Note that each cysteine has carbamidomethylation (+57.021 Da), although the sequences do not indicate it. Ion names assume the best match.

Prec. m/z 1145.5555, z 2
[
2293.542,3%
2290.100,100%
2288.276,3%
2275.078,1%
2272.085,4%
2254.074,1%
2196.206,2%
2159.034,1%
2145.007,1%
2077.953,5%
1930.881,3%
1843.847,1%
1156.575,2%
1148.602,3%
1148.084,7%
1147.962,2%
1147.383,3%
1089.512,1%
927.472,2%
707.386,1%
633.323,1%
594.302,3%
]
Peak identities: y4 at 594.302, b6 at 633.323, y5 at 707.386, y7 at 927.472, y9 at 1156.575, y16 at 1843.847, y17 at 1930.881, y18 at 2077.953, p at 2290.100
ID: VIFSGEGSDELTQGYIYFHK, highly likely
Modifications: none | Theoretical neutral mass: 2289.0954 Da | Share of listed intensity explained: 78% | Backbone bonds with an ion: 8 of 19 | Protein: Asparagine synthetase [glutamine-hydrolyzing] (Asns, Q61024) | Taxon: Mus musculus | Measured neutral mass: 2289.096 Da

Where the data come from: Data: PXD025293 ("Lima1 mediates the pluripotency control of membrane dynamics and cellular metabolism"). The sample originates from Mus musculus. Sample conditions: treatment: proximity-dependent biotinylation of Lima1 interactors; extract: anti-biotin antibody enrichment of biotinylated peptides. Enzymatic digestion was performed using trypsin. What were the spectra measured on? timsTOF Pro. Processing: isotope clusters collapsed and converted to charge 1; other peaks left as measured.